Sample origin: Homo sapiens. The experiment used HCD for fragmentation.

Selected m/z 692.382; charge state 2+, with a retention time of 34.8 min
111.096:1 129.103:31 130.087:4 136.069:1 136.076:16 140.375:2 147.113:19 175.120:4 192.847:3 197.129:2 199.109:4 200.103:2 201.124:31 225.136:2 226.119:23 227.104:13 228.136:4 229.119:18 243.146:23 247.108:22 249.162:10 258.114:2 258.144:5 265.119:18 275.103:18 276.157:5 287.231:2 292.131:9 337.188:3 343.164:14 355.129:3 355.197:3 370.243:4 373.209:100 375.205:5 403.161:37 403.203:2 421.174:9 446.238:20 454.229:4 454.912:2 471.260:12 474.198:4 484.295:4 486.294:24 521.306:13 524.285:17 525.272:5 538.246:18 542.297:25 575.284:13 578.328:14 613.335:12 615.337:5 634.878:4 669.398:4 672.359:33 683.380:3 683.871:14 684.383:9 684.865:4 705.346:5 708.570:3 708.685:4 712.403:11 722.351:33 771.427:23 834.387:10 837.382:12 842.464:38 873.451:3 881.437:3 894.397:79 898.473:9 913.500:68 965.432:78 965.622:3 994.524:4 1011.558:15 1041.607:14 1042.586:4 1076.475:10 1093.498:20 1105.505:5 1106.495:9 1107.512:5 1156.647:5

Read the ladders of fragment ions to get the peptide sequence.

The 2+ precursor at m/z 692.382 corresponds to a neutral mass of 1382.749 Da.

y ladder, read from the C-terminal end, beginning with water plus a proton (19.018):
y1 147.113: +128.095 = K
y2 276.157: +129.044 = E
y3 373.209: +97.052 = P
y4 486.294: +113.085 = L/I
y5 615.337: +129.043 = E
y6 672.359: +57.022 = G
y7 771.427: +99.068 = V
y8 842.464: +71.037 = A
y9 913.500: +71.036 = A
y10 1041.607: +128.107 = K
Final y -> MH+: 342.15 = an open gap

b ladder from the N-terminus, baseline proton = 1.007:
b? 898.473: +897.466 = an open gap
b? 1011.558: +113.085 = L/I
Interval from the last b ion to the full peptide (MH+ less H2O): 354.19 = an open gap

What the steps support is [342.15 Da]KAAVGELPEK; they leave the rest open. Leu and Ile weigh the same, so both are written L.

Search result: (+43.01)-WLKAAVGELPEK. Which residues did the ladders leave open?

342.15 = (+43.01)-WL (calculated 342.169)
Whole peptide: calculated 1382.756 Da, measured 1382.749.

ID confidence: probable, 90%
Ion assignments: 147.113: y1, 276.157: y2, 373.209: y3, 486.294: y4, 615.337: y5, 672.359: y6, 771.427: y7, 842.464: y8, 913.500: y9, 1041.607: y10, 521.306: y10^2, 898.473: b8, 1011.558: b9, 129.103: y1-18, 130.087: y1-17, 258.144: y2-18, 355.197: y3-18, 683.380: p-18^2, 683.871: p-17^2, 228.136: AVG internal, 370.243: KAAV internal